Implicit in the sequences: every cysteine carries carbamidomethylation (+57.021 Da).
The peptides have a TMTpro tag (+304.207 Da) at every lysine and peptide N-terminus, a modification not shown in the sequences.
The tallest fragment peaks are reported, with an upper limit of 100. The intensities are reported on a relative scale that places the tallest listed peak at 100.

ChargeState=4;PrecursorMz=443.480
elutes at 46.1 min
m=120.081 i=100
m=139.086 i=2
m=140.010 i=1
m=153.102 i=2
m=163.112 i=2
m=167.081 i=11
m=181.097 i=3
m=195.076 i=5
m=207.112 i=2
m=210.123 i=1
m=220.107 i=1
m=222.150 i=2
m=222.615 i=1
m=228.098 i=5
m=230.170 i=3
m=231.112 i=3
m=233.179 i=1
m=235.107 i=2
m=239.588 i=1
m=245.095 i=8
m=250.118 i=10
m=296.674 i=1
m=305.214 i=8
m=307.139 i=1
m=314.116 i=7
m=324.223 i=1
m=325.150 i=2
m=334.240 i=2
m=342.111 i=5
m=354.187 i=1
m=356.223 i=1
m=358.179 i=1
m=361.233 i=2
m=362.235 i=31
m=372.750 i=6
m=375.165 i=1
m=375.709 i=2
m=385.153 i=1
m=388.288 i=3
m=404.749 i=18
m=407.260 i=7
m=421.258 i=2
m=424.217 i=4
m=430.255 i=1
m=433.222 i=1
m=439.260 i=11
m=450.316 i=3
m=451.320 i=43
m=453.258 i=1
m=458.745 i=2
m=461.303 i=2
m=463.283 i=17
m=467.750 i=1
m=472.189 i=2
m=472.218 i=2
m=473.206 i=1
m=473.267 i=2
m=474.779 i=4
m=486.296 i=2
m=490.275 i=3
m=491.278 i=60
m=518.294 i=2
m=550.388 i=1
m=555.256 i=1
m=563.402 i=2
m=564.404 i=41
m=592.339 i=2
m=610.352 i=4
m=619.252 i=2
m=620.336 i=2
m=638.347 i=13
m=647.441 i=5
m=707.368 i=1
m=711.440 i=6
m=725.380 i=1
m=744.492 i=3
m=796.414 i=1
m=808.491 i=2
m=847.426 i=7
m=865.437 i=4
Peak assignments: immonium F (120.081) | int. FS-CO (207.112) | int. FS (235.107) | int. PM[Oxidation] (245.095) | whole tag (305.214) | y3-CH4SO++ (324.223) | a1 (334.240) | y3++ (356.223) | int. PM[Oxidation]L (358.179) | b1 (362.235) | y4-CH4SO++ (372.750) | y4++ (404.749) | y5-H3PO4++ (439.260) | y1 (451.320) | a2 (463.283) | b2-H2O (473.267) | y6-H3PO4++ (474.779) | b2 (491.278) | y7-H3PO4++ (518.294) | y2 (564.404) | a3 (610.352) | b3-H2O (620.336) | b3 (638.347) | y3-CH4SO (647.441) | b4-H2O (707.368) | y3 (711.440) | b4 (725.380) | y4-CH4SO (744.492) | b5 (796.414) | y4 (808.491) | b6-H3PO4 (865.437)
Candidate peptides: {"GEFSAS[Phospho]PM[Oxidation]LK": 0.99}
Chemical formula: C63[13C]14H126N13[15N]4O25PS; Theoretical neutral mass: 1769.8920 Da; Intensity explained: 75%; Bond coverage: 9 of 9; Precursor neutral mass: 1769.891 Da; Order taken from the database: none

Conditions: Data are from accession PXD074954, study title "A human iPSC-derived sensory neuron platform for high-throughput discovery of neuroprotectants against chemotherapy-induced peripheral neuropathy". Species sampled: Homo sapiens. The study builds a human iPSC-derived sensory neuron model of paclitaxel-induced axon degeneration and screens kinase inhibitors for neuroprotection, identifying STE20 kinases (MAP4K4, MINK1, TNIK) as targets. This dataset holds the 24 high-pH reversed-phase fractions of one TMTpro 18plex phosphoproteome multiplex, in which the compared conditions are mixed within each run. The sample: run type: fraction series; extract: Fe-NTA phosphopeptide enrichment; fraction: 13. Proteins were cut into peptides with trypsin. Instrument: Orbitrap Ascend, HCD.